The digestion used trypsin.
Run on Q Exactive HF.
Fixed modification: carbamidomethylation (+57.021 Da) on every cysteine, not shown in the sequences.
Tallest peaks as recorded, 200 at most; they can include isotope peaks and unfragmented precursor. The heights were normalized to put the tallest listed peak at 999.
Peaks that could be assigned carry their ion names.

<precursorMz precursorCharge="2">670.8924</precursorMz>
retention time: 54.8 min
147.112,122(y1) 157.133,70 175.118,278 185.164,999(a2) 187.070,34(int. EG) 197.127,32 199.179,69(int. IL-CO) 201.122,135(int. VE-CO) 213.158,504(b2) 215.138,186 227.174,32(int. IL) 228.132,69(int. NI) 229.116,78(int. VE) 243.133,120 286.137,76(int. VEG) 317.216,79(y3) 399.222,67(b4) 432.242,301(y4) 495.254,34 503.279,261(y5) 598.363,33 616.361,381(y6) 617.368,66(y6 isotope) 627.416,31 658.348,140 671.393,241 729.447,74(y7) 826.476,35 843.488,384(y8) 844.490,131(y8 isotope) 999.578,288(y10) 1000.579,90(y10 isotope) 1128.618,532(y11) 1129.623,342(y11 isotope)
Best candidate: LVEGVNILAN[Deamidated]AVK
Match confidence: 99%
Calculated monoisotopic mass: 1339.7711 Da
Precursor error: -0.6 ppm
Cleavages seen: 10 of 12
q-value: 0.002
Neutral mass: 1339.770 Da
Order not fixed by the main ion series: L1-V2, A11-V12